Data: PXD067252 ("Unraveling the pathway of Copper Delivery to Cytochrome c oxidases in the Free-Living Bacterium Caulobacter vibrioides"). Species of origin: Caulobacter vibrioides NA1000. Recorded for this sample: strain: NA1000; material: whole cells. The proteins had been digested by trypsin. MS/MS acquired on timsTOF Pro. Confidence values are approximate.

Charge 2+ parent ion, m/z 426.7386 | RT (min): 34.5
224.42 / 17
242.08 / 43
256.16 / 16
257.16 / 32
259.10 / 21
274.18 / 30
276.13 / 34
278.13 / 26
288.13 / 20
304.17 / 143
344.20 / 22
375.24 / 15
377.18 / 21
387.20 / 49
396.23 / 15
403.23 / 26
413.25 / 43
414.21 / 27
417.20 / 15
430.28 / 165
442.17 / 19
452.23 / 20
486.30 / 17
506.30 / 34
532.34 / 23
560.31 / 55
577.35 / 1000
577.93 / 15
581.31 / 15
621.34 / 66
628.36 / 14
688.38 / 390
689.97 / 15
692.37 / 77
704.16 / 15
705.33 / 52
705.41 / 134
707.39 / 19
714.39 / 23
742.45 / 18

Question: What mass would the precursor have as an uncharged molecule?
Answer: 851.463 Da, calculated as (m/z − 1.00728) × 2.

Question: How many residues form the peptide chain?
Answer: A total of 7 residues.

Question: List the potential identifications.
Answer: FQFGVVR
Estimated probability: 99%

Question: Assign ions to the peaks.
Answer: 256.16 = GVV internal | 257.16 = y2-NH3 | 259.10 = b2-NH3 | 274.18 = y2 | 276.13 = b2 | 304.17 = FGV internal | 403.23 = FGVV internal | 413.25 = y4-NH3 | 430.28 = y4 | 560.31 = y5-NH3 | 577.35 = y5 | 688.38 = y6-NH3 | 705.41 = y6

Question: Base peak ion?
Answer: The peak at m/z 577.35 is the ion y5, which here means the last 5 residues (FGVVR), charge 1+.

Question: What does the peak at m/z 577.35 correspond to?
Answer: m/z 577.35, ion y5, the last 5 residues (FGVVR), charge 1+.

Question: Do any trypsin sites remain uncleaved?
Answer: Missed cleavages: none.

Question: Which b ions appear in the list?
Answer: b2.